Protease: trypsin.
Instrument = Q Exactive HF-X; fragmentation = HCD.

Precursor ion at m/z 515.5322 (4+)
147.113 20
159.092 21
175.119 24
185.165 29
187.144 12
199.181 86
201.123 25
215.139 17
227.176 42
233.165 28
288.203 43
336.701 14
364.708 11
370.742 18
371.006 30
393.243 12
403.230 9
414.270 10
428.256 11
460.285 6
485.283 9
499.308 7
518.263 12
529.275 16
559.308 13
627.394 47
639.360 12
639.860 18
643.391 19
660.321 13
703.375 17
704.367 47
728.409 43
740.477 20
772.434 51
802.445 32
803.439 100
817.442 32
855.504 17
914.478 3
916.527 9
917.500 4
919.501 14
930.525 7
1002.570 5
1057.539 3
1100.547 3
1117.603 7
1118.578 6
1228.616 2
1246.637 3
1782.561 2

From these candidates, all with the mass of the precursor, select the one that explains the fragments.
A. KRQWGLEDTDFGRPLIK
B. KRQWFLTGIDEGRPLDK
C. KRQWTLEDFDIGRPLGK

Chosen: C (KRQWTLEDFDIGRPLGK). The number of matched b and y ions is 2 for A, 1 for B and 14 for C.

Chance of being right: 99%
Assigned peaks: y1 (147.11); immonium W (159.09); y7²⁺ (370.74); y4 (414.27); y8²⁺ (428.26); b8²⁺ (529.28); y10²⁺ (559.31); y6 (627.39); b10²⁺ (660.32); y7 (740.48); y8 (855.50); y9 (1002.57); b8 (1057.54); y10 (1117.60); y11 (1246.64)